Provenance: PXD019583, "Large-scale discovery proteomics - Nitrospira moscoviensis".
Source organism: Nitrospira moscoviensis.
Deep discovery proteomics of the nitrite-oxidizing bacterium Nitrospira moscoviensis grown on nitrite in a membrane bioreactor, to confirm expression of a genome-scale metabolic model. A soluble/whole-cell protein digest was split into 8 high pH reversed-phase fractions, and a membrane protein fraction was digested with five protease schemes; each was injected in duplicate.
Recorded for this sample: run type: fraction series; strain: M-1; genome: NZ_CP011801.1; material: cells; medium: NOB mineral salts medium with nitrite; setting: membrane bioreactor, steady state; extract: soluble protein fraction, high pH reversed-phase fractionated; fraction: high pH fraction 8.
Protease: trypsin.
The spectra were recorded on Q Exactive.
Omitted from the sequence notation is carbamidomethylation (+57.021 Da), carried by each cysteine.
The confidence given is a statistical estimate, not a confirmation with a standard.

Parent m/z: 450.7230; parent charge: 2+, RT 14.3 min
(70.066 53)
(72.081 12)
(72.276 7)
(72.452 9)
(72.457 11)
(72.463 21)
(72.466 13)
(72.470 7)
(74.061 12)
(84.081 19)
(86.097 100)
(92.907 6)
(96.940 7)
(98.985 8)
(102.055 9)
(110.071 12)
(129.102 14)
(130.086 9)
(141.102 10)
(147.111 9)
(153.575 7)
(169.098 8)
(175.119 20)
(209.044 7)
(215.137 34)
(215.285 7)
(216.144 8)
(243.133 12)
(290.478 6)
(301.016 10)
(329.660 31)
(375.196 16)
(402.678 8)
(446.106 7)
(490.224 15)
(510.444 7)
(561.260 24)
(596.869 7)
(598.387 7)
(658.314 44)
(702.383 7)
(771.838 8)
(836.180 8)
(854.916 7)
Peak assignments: y1 +R (175.119), y3 +AE (375.196), y4 +D (490.224), y5 +A (561.260), y6 +P (658.314), y6++ (329.660), b2 +IE (243.133), a2 (215.137), internal PA-CO (141.102), internal PA (169.098), immonium P (70.066), immonium L/I (86.097), immonium E (102.055)
Suggested sequence: IEPADAER
Confidence: confident, 99%
Next best: none found
Mods: none | Chemical formula: C37H61N11O15 | Monoisotopic mass: 899.4349 Da | Precursor error: -3.8 ppm | Bond coverage: 5 of 7 | From protein: Cytidylate kinase (cmk, A0A0K2G758) | Position in protein: 51-58 | Measured neutral mass: 899.431 Da | Stretches of unproven order: I1-E2, A6-E7